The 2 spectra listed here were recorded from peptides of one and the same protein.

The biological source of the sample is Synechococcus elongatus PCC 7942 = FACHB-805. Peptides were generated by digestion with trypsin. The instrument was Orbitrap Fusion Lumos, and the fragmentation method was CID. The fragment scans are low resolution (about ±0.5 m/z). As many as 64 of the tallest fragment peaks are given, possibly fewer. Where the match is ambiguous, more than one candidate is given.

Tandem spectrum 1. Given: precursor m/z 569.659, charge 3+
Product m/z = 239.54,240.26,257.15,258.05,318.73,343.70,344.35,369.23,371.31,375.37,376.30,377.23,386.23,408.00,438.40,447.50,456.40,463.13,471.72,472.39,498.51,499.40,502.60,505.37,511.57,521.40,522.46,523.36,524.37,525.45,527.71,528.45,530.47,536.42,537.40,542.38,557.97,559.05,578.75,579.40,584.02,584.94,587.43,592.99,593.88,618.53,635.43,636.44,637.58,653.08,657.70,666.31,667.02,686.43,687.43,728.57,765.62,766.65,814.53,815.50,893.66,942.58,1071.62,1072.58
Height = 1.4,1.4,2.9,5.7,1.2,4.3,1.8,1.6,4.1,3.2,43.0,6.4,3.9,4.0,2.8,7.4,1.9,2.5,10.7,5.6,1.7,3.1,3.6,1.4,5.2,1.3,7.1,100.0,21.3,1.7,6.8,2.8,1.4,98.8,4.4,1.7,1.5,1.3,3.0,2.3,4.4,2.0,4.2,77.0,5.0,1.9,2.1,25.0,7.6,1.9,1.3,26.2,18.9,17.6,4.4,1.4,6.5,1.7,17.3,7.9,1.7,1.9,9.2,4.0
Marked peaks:
y1: 376.30
y2: 523.36
y3: 636.44
y4: 765.62
y5(2+): 447.50
y6(2+): 511.57
b3: 587.43
b4: 686.43
b5: 814.53
b5(2+): 408.00
b6: 942.58
b6(2+): 471.72
b7: 1071.62
b7(2+): 536.42
b8(2+): 592.99
b9(2+): 666.31
y5-18(2+): 438.40
b8-18(2+): 584.02
y1 13C: 377.23
y2 13C: 524.37
y3 13C: 637.58
b4 13C: 687.43
y4 13C: 766.65
b5 13C: 815.50
b7 13C: 1072.58
Likeliest peptide: (tmt)-NWGVQQELFK(tmt)
Probability: 99%

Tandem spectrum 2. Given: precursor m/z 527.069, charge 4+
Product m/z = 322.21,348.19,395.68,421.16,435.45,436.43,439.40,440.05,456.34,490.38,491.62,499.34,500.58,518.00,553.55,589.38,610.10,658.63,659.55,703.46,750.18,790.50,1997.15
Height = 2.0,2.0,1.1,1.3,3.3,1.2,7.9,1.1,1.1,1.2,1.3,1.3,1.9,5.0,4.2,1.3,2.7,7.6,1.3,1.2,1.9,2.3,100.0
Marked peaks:
y6(2+): 518.00
y7(2+): 553.55
y8(2+): 610.10
y9(2+): 658.63
y9(3+): 439.40
b2: 490.38
b3: 589.38
b5: 703.46
b6: 790.50
b7-18(2+): 435.45
Likeliest peptide: (tmt)-IFVGGSPLAYIERPK(tmt)
Probability: 99%

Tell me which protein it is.
Phycobiliprotein ApcE (apcE, P28035, Synechococcus sp.).

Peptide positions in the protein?
IFVGGSPLAYIERPK (75-89), NWGVQQELFK (416-425).

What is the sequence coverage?
25 of 705 residues covered (4%).